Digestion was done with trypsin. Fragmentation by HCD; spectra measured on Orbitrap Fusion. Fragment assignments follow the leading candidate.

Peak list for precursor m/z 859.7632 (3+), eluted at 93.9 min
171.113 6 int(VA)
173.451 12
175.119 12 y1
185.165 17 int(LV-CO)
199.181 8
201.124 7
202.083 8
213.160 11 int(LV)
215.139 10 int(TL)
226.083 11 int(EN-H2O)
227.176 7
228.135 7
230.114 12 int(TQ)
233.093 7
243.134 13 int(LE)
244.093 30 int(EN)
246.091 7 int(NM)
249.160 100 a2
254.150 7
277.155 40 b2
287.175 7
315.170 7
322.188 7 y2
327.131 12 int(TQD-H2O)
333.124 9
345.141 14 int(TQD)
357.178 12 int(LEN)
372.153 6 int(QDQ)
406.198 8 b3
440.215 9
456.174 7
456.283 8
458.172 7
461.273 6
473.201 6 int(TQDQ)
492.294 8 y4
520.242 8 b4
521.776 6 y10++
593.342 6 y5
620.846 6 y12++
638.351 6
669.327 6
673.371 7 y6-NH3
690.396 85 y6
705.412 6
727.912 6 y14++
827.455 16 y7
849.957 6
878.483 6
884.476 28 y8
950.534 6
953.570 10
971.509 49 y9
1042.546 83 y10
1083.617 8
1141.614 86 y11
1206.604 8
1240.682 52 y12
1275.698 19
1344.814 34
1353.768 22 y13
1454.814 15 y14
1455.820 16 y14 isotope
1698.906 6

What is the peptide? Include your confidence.
YLENMTQDQTLVVASGHPTGLFR
Chance of being right: 99%

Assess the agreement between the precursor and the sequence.
The error is -0.6 ppm relative to the theoretical m/z of 859.7637.

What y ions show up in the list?
y1, y2, y4, y5, y6, y7, y8, y9, y10, y11, y12, y13 and y14.